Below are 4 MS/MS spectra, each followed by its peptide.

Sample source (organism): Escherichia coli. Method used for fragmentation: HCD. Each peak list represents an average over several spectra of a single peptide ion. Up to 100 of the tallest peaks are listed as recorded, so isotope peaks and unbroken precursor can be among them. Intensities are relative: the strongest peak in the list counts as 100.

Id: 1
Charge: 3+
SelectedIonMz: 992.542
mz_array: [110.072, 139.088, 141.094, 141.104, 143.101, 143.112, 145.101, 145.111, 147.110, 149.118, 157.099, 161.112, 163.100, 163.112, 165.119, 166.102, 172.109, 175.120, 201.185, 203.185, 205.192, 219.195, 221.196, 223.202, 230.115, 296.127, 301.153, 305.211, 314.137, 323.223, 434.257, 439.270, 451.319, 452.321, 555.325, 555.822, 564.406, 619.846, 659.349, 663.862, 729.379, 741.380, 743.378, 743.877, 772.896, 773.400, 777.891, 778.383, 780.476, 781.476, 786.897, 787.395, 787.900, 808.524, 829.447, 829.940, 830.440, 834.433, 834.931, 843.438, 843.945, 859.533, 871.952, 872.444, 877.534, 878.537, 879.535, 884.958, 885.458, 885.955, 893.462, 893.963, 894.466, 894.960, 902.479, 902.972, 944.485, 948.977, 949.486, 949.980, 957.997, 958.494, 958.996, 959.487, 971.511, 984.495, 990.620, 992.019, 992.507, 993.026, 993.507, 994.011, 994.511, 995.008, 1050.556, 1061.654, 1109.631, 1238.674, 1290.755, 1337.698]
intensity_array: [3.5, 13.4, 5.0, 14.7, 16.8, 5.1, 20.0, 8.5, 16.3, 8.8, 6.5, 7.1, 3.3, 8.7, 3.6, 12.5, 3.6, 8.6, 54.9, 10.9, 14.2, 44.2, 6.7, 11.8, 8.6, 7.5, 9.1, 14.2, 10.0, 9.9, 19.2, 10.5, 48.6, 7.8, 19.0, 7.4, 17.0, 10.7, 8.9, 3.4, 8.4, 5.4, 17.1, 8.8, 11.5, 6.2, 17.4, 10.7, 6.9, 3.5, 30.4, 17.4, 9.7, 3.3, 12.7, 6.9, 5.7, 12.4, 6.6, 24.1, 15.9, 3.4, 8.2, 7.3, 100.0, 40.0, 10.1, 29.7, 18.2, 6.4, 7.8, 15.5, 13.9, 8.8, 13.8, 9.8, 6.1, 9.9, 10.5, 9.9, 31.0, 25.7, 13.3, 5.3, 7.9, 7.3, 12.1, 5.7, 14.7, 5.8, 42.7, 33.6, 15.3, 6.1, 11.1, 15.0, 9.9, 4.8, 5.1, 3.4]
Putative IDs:
* (itraq8)-EK(itraq8)QDESC(cam)SLTQALPSELK(itraq8) | 0.99
Modifications: an iTRAQ 8-plex tag on the N-terminus, an iTRAQ 8-plex tag on K2, carbamidomethylation on C7 and an iTRAQ 8-plex tag on K18; Source protein: Phytase AppA (appA, P07102); Protein positions: 204-221; Taxon: Escherichia coli
Annotated peaks: 230.115 = int TQ | 296.127 = int PSE-H2O | 301.153 = int TQA | 305.211 = intact tag | 314.137 = int PSE | 434.257 = b1 | 439.270 = y5²⁺ | 451.319 = y1 | 452.321 = y1 13C | 555.325 = b4²⁺ | 555.822 = b4²⁺ 13C | 564.406 = y2 | 619.846 = b5²⁺ | 743.378 = b7²⁺ | 743.877 = b7²⁺ 13C | 777.891 = b8-H2O²⁺ | 778.383 = b8-NH3²⁺ | 780.476 = y4 | 781.476 = y4 13C | 786.897 = b8²⁺ | 787.395 = b8²⁺ 13C | 787.900 = b8²⁺ 13C2 | 834.433 = b9-H2O²⁺ | 834.931 = b9-H2O²⁺ 13C | 843.438 = b9²⁺ | 843.945 = b9²⁺ 13C | 859.533 = y5-H2O | 877.534 = y5 | 878.537 = y5 13C | 879.535 = y5 13C2 | 884.958 = b10-H2O²⁺ | 885.458 = b10-H2O²⁺ 13C | 885.955 = b10-H2O²⁺ 13C2 | 893.963 = b10²⁺ | 894.466 = b10²⁺ 13C | 894.960 = b10²⁺ 13C2 | 948.977 = b11-H2O²⁺ | 949.486 = b11-H2O²⁺ 13C | 949.980 = b11-H2O²⁺ 13C2 | 957.997 = b11²⁺ | 958.494 = b11²⁺ 13C | 958.996 = b11²⁺ 13C2 | 959.487 = b11²⁺ 13C3 | 984.495 = b12-H2O²⁺ | 990.620 = y6 | 1061.654 = y7 | 1109.631 = b4 | 1238.674 = b5 | 1290.755 = y9

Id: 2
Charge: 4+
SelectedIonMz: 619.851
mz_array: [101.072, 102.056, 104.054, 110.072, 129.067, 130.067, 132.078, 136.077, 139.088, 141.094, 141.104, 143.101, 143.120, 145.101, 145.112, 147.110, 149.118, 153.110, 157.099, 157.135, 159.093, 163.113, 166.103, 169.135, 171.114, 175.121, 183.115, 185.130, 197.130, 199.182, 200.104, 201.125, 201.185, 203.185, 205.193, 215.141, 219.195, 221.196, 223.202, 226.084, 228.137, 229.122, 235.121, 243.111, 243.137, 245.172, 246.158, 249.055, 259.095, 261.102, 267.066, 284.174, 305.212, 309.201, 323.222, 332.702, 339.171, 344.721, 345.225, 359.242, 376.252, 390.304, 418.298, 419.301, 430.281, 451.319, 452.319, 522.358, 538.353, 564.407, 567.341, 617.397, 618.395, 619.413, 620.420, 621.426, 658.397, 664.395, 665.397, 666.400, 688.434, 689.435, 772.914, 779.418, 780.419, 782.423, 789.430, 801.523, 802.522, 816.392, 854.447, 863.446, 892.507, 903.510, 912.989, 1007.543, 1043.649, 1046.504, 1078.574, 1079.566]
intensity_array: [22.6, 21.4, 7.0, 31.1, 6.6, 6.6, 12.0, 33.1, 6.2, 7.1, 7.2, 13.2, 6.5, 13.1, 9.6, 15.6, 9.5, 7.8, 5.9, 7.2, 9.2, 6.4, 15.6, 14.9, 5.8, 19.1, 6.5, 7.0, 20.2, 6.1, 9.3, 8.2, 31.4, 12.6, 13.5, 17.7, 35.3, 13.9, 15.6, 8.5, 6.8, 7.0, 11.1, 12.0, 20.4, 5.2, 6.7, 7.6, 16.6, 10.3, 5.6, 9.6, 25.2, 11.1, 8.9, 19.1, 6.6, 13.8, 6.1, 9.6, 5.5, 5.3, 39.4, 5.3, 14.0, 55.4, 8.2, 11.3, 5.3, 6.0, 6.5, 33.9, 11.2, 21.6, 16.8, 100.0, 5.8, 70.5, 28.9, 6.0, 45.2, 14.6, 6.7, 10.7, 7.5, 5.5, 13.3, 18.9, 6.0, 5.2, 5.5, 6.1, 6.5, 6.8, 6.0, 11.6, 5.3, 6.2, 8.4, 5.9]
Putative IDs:
* (itraq8)-IAQAIIELNQADLDPHALAR | 0.99
Modifications: an iTRAQ 8-plex tag on the N-terminus; Source protein: Fructose-1-phosphate phosphatase YqaB (yqaB, P77475); Protein positions: 54-73; Taxon: Escherichia coli
Annotated peaks: 101.072 = immonium Q | 102.056 = immonium E | 110.072 = immonium H | 175.121 = y1 | 246.158 = y2 | 284.174 = y5²⁺ | 305.212 = intact tag | 332.702 = y6²⁺ | 359.242 = y3 | 390.304 = a1 | 418.298 = b1 | 419.301 = b1 13C | 430.281 = y4 | 567.341 = y5 | 617.397 = b3 | 618.395 = b3 13C | 664.395 = y6 | 665.397 = y6 13C | 666.400 = y6 13C2 | 688.434 = b4 | 689.435 = b4 13C | 779.418 = y7 | 780.419 = y7 13C | 801.523 = b5 | 802.522 = b5 13C | 892.507 = y8 | 1007.543 = y9 | 1043.649 = b7 | 1078.574 = y10 | 1079.566 = y10 13C

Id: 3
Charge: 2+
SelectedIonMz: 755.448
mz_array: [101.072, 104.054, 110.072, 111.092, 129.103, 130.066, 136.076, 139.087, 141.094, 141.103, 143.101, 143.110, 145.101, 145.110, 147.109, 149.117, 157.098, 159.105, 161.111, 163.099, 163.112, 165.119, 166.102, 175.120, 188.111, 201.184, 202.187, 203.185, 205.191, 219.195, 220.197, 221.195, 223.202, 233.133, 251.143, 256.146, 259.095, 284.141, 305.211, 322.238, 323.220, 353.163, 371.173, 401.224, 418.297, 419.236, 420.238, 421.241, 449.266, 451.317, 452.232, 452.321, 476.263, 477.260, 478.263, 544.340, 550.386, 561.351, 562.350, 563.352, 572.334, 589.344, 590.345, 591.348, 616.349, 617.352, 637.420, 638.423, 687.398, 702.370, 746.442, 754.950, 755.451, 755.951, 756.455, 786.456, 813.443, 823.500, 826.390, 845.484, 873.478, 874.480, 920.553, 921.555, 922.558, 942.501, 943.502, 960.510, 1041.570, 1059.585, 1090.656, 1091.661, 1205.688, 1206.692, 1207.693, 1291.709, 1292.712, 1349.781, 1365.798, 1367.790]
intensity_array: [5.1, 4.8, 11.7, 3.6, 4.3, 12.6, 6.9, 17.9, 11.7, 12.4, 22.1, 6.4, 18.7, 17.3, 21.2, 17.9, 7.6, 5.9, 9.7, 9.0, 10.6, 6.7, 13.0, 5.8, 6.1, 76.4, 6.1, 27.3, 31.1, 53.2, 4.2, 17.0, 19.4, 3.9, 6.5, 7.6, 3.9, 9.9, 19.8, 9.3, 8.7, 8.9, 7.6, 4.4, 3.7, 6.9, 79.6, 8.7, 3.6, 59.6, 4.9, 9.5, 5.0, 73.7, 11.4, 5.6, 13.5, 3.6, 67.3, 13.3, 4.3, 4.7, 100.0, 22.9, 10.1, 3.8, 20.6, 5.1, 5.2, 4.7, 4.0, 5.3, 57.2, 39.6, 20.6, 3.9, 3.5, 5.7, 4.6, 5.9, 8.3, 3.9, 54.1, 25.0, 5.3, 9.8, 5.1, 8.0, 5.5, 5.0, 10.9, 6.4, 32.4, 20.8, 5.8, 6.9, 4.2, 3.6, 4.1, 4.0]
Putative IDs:
* (itraq8)-DGLPWSVK(itraq8) | 0.99
Modifications: an iTRAQ 8-plex tag on the N-terminus and an iTRAQ 8-plex tag on K8; Source protein: NADH-quinone oxidoreductase subunit F (nuoF, P31979); Protein positions: 359-366; Taxon: Escherichia coli
Annotated peaks: 256.146 = int PW-CO | 284.141 = int PW | 305.211 = intact tag | 353.163 = int PWS-H2O | 371.173 = int PWS | 420.238 = b1 | 421.241 = b1 13C | 449.266 = a2 | 451.317 = y1 | 452.321 = y1 13C | 477.260 = b2 | 478.263 = b2 13C | 550.386 = y2 | 562.350 = a3 | 563.352 = a3 13C | 572.334 = b3-H2O | 590.345 = b3 | 591.348 = b3 13C | 637.420 = y3 | 638.423 = y3 13C | 687.398 = b4 | 746.442 = precursor-H2O²⁺ | 755.451 = precursor²⁺ | 755.951 = precursor²⁺ 13C | 756.455 = precursor²⁺ 13C2 | 823.500 = y4 | 845.484 = a5 | 873.478 = b5 | 874.480 = b5 13C | 920.553 = y5 | 921.555 = y5 13C | 922.558 = y5 13C2 | 942.501 = b6-H2O | 943.502 = b6-H2O 13C | 960.510 = b6 | 1041.570 = b7-H2O | 1059.585 = b7 | 1090.656 = y7 | 1091.661 = y7 13C

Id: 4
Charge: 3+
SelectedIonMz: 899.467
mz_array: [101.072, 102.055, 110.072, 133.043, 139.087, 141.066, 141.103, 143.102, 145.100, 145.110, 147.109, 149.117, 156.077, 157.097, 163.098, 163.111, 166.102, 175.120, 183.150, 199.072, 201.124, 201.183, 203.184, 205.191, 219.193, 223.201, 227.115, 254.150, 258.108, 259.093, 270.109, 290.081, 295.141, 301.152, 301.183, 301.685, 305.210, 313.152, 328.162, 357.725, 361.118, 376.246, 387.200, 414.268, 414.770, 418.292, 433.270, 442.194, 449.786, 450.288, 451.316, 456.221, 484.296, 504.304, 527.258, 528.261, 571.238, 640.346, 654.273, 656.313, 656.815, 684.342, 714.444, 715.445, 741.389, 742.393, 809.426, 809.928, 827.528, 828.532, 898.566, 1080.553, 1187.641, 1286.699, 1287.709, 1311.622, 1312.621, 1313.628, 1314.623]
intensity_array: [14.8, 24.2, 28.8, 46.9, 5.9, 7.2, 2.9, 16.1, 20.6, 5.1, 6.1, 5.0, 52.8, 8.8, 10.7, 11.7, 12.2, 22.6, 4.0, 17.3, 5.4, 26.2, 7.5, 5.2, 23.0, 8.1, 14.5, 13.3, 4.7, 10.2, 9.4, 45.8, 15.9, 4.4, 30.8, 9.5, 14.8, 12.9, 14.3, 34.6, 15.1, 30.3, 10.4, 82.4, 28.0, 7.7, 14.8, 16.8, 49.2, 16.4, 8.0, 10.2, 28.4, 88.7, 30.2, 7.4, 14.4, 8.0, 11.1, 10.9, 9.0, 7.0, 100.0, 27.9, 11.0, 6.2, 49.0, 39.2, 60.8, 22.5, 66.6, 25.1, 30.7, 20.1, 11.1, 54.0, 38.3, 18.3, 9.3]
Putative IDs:
* (itraq8)-AGAPLLAC(cam)EVVPSQEETLAQTAH | 0.99
Modifications: an iTRAQ 8-plex tag on the N-terminus and carbamidomethylation on C8; Source protein: NMN amidohydrolase-like protein YfaY (yfaY, P77808); Protein positions: 288-310; Taxon: Escherichia coli
Annotated peaks: 101.072 = immonium Q | 102.055 = immonium E | 110.072 = immonium H | 133.043 = immonium C(cam) | 156.077 = y1 | 227.115 = y2 | 258.108 = int QE | 259.093 = int EE | 290.081 = int C(cam)E | 295.141 = int PSQ-H2O | 301.152 = int AQT | 305.210 = intact tag | 313.152 = int PSQ | 328.162 = y3 | 361.118 = int AC(cam)E | 376.246 = b1 | 433.270 = b2 | 442.194 = int PSQE | 456.221 = y4 | 504.304 = b3 | 527.258 = y5 | 528.261 = y5 13C | 571.238 = int PSQEE | 640.346 = y6 | 656.313 = y12²⁺ | 656.815 = y12²⁺ 13C | 684.342 = int PLLAC(cam)E | 714.444 = b5 | 715.445 = b5 13C | 741.389 = y7 | 742.393 = y7 13C | 827.528 = b6 | 828.532 = b6 13C | 1187.641 = b9 | 1286.699 = b10 | 1287.709 = b10 13C | 1311.622 = y12 | 1312.621 = y12 13C | 1313.628 = y12 13C2 | 1314.623 = y12 13C3